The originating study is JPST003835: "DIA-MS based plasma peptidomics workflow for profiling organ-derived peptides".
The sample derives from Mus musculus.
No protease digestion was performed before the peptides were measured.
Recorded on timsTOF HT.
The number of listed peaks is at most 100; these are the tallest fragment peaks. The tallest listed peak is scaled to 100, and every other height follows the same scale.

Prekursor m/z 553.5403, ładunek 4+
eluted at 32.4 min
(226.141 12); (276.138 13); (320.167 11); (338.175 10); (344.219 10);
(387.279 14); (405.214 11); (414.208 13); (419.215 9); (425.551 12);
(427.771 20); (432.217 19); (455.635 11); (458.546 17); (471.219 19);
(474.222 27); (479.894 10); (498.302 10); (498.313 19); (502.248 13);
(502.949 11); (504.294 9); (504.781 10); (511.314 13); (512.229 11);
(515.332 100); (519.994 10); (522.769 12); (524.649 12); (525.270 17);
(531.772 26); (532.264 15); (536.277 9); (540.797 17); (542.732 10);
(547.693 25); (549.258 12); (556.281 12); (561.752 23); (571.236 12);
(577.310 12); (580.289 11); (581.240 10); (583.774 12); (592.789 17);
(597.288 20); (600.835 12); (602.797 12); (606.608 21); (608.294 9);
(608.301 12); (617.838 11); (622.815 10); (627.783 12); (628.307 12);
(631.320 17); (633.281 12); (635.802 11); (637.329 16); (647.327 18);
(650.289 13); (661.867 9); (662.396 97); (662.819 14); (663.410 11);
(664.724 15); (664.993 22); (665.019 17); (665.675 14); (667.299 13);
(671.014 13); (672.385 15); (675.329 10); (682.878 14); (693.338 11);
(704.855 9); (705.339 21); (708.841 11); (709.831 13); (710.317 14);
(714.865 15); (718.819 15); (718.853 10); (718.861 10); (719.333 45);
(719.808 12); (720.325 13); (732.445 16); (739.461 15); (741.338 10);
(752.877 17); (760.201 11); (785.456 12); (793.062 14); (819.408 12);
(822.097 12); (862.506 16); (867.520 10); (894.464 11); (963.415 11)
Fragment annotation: 515.332 y_4 | 662.396 y_5 | 531.772 b_10++ | 597.288 b_11++ | 647.327 b_6 | 718.819 b_13++ | 710.317 b_13-NH3++ | 387.279 y_3 | 709.831 b_13-H2O++ | 671.014 y_17+++ | 522.769 b_10-H2O++ | 819.408 b_8 | 320.167 b_3-H2O | 498.302 y_4-NH3
Putative peptide: SLHTAHATKDMENLFQLVR
Assignment confidence: 99%
Mods: none
Monoisotopic mass: 2210.1266 Da
Error: +2.5 ppm
Share of listed intensity explained: 24%
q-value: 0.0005
Measured neutral mass: 2210.132 Da
Residues whose order the peaks leave open: S1-L2, H3-H6, A7-T8, K9-D10, E12-N13, L17-R19